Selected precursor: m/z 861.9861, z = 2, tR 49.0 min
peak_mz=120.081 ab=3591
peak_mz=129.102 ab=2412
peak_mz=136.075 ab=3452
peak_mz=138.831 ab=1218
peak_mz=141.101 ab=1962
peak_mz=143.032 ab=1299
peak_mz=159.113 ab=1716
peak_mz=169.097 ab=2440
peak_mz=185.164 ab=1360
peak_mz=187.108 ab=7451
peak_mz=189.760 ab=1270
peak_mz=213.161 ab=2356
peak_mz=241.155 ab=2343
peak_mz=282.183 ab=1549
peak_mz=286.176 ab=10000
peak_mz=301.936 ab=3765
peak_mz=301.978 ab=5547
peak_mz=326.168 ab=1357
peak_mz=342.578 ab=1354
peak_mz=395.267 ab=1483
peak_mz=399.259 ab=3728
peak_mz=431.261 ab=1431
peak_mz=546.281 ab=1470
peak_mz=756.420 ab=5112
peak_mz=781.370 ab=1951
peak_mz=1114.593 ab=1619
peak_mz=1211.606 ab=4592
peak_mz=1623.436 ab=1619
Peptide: SVVLLPAATDPLDGLNK
Posterior probability: 99%
PTMs: none
Chemical formula: C77H131N19O25
Theoretical neutral mass: 1721.9564 Da
Mass error: +0.8 ppm
Intensity explained: 63%
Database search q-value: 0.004
Precursor neutral mass: 1721.958 Da
Peak identities:
peak_mz=120.081 ab=3591 ion=?
peak_mz=129.102 ab=2412 ion=y1-18
peak_mz=136.075 ab=3452 ion=?
peak_mz=138.831 ab=1218 ion=?
peak_mz=141.101 ab=1962 ion=?
peak_mz=143.032 ab=1299 ion=?
peak_mz=159.113 ab=1716 ion=a2
peak_mz=169.097 ab=2440 ion=b2-18
peak_mz=185.164 ab=1360 ion=VL-28 internal
peak_mz=187.108 ab=7451 ion=b2
peak_mz=189.760 ab=1270 ion=?
peak_mz=213.161 ab=2356 ion=VL internal
peak_mz=241.155 ab=2343 ion=?
peak_mz=282.183 ab=1549 ion=LPA internal
peak_mz=286.176 ab=10000 ion=b3
peak_mz=301.936 ab=3765 ion=?
peak_mz=301.978 ab=5547 ion=?
peak_mz=326.168 ab=1357 ion=DPL internal
peak_mz=342.578 ab=1354 ion=?
peak_mz=395.267 ab=1483 ion=LLPA internal
peak_mz=399.259 ab=3728 ion=b4
peak_mz=431.261 ab=1431 ion=y4
peak_mz=546.281 ab=1470 ion=y5
peak_mz=756.420 ab=5112 ion=y7
peak_mz=781.370 ab=1951 ion=?
peak_mz=1114.593 ab=1619 ion=y11
peak_mz=1211.606 ab=4592 ion=y12
peak_mz=1623.436 ab=1619 ion=?

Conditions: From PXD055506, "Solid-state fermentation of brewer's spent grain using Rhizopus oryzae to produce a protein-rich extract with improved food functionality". Organisms in this study: Hordeum vulgare and Rhizopus arrhizus. The proteins underwent trypsin digestion. Instrument: Q Exactive HF; fragmentation: HCD.